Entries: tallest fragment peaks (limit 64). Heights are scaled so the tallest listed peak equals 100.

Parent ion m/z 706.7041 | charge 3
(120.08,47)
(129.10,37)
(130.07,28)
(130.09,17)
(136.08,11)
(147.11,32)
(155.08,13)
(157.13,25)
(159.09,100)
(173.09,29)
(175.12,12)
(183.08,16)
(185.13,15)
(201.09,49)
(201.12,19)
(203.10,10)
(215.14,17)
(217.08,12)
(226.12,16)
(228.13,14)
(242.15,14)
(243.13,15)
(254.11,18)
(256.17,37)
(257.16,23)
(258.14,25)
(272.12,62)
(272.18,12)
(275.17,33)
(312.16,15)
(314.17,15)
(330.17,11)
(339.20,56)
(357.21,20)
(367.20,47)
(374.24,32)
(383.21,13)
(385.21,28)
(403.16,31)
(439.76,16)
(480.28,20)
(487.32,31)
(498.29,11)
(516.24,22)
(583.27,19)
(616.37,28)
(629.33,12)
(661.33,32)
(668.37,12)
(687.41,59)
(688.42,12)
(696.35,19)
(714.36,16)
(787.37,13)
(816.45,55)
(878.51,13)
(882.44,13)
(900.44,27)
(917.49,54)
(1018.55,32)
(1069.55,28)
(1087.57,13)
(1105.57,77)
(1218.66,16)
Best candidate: EAAILSEWLSTTEAELVQK (high)
Mods: none
Chemical formula: C94H152N22O33
Theoretical neutral mass: 2117.0892 Da
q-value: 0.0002
Order not shown by the fragments: E1-A2, S6-W8
Annotated peaks:
- y1-H2O, 129.10
- y1-NH3, 130.09
- y1, 147.11
- internal AI-CO, 157.13
- W immonium, 159.09
- a2, 173.09
- b2-H2O, 183.08
- internal AI, 185.13
- b2, 201.09
- internal LS, 201.12
- internal TT, 203.10
- internal EL-CO, 215.14
- internal SE, 217.08
- internal VQ, 228.13
- internal EL, 243.13
- b3-H2O, 254.11
- internal AAI, 256.17
- y2-NH3, 258.14
- b3, 272.12
- y2, 275.17
- internal LSE-H2O, 312.16
- internal AEL, 314.17
- internal LSE, 330.17
- y3-NH3, 357.21
- b4-H2O, 367.20
- y3, 374.24
- b4, 385.21
- internal SEW, 403.16
- b5-H2O, 480.28
- y4, 487.32
- b5, 498.29
- internal LSEW, 516.24
- y5, 616.37
- y6, 687.41
- y7, 816.45
- b8-H2O, 882.44
- b8, 900.44
- y8, 917.49
- y9, 1018.55
- y10-H2O, 1087.57
- y10, 1105.57
- y11, 1218.66

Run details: Experimental condition: strain: H9c2. The proteins had been digested by trypsin. The method of fragmentation was HCD.